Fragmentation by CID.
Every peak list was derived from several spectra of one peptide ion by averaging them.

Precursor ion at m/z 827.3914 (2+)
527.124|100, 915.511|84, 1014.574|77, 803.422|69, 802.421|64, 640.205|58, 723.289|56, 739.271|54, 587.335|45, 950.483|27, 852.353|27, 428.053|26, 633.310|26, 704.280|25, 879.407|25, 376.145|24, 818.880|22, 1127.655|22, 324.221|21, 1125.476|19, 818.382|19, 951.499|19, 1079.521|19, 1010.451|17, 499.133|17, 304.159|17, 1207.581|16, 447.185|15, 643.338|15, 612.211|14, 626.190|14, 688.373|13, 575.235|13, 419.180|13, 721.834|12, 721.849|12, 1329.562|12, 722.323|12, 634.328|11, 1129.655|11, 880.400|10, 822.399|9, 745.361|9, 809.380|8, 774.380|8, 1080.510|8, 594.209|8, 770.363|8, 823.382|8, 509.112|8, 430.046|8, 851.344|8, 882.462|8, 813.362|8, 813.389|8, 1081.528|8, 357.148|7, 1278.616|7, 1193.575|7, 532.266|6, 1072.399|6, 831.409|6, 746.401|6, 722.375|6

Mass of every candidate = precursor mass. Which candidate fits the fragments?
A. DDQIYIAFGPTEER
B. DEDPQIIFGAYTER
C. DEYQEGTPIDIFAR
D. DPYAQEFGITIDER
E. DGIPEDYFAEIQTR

DPYAQEFGITIDER, option D.

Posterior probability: 99%
Fragment annotation: 304.159 [y2] | 376.145 [b3] | 419.180 [y3] | 447.185 [b4] | 532.266 [y4] | 575.235 [b5] | 633.310 [y5] | 704.280 [b6] | 746.401 [y6] | 803.422 [y7] | 818.382 [parent-H2O^2+] | 818.880 [parent-NH3^2+] | 851.344 [b7] | 950.483 [y8] | 951.499 [y8 iso1] | 1079.521 [y9] | 1080.510 [y9 iso1] | 1081.528 [y9 iso2] | 1207.581 [y10] | 1278.616 [y11]